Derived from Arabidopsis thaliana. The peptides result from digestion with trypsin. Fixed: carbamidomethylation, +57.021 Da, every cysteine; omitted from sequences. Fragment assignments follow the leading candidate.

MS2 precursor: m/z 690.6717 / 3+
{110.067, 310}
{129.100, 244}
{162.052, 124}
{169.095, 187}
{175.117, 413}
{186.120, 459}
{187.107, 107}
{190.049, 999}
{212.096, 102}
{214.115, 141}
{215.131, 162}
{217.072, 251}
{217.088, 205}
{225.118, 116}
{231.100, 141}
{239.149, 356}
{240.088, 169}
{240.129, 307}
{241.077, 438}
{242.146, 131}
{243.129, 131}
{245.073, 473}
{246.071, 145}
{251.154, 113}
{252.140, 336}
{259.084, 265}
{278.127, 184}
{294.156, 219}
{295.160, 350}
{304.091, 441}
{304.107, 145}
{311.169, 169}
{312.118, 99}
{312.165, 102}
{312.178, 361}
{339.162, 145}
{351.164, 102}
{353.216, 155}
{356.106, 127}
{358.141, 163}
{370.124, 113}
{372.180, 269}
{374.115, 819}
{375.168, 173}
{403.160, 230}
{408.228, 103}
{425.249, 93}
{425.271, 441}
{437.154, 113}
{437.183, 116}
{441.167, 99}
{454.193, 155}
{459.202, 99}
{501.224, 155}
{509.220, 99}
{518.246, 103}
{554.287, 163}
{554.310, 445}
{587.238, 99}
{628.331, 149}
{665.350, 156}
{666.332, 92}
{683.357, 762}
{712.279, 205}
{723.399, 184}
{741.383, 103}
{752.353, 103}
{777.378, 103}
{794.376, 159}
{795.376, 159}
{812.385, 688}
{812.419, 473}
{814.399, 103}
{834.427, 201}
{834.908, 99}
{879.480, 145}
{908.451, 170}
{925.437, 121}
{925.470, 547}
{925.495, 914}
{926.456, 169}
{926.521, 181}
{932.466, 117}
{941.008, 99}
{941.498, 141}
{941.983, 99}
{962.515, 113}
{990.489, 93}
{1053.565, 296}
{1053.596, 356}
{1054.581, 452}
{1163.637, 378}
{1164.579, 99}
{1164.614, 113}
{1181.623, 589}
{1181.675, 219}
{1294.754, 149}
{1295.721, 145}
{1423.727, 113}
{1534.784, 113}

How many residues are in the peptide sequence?
The peptide is 16 residues long.

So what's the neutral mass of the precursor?
Result 2068.993 Da; calc: (m/z − 1.00728) × 3.

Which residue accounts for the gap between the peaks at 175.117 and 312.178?
A gap of 137.061 fits histidine (H), residue mass 137.059.

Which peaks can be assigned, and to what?
y1 175.117 | y2 312.178 | y4 554.310 | y5 683.357 | y6 812.385 | y7 925.470 | y8 1053.565 | y9 1181.623 | y11 1423.727 | y13^2+ 834.427 | b2 304.091 | b3 403.160 | y3-NH3 408.228 | y5-H2O 665.350 | y5-NH3 666.332 | y6-H2O 794.376 | y6-NH3 795.376 | y7-NH3 908.451 | y9-H2O 1163.637 | y9-NH3 1164.614 | y12-H2O 1534.784 | y15-NH3^2+ 932.466 | b3-CH4SO 339.162 | b4-CH4SO 454.193 | b6-CH4SO 712.279 | a3 375.168 | internal DEE-H2O 356.106 | internal DEE 374.115

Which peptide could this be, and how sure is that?
(+42.01)-M(+15.99)NVDEEIQKLEEEIHR (99%)

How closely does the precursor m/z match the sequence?
theoretical_mz=690.6651; error=+9.5 ppm.